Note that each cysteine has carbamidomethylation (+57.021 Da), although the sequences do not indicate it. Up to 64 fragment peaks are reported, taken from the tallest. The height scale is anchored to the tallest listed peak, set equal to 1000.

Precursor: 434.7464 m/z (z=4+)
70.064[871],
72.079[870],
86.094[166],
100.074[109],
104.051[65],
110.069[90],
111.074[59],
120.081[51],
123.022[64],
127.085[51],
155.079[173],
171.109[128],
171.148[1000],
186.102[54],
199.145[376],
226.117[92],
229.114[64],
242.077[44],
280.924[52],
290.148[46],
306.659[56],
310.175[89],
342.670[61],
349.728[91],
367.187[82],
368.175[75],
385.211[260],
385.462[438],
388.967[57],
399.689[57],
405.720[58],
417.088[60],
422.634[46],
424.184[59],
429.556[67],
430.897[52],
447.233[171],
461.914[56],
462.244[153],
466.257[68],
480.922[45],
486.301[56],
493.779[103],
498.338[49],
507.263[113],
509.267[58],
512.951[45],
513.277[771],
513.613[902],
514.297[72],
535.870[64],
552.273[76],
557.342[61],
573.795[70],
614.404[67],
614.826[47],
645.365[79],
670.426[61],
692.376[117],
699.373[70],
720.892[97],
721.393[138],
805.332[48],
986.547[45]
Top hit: VVPGPGDKPMIVVHYK - 0.90
Cleavages seen: 7 of 15 | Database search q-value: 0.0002 | Protein match: Heat shock cognate 70 kDa protein (L484_018080, W9R5S6) | Residues: 97-112 | Precursor neutral mass: 1734.956 Da | Stretches of unproven order: P5-K8, P9-I11, Y15-K16
Marked peaks: 171.15 a2+, 513.61 y14+++ isotope, 70.06 imm P, 72.08 imm V, 513.28 y14+++, 385.46 y14++++ isotope, 199.15 b2+, 385.21 y14++++, 155.08 int(PG), 447.23 y3+, 86.09 imm L/I, 721.39 y13++ isotope, 692.38 y12++, 493.78 y8++, 720.89 y13++, 110.07 imm H, 310.18 y2+, 645.37 y5+, 552.27 int(PGPGDK), 104.05 imm M, 424.18 int(PGPGD), 461.91 y12+++, 127.09 int(PG-CO), 986.55 y8+, 480.92 y13+++

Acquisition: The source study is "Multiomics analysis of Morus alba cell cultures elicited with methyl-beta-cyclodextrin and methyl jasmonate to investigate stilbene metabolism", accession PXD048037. In terms of species, the sample is from Morus alba. Sample conditions: material: suspension culture cells; extract: total protein, phenol extraction, tryptic digest; time: 72 h. Enzyme: trypsin. Instrument: 6550 iFunnel Q-TOF LC/MS (fragmentation by CID).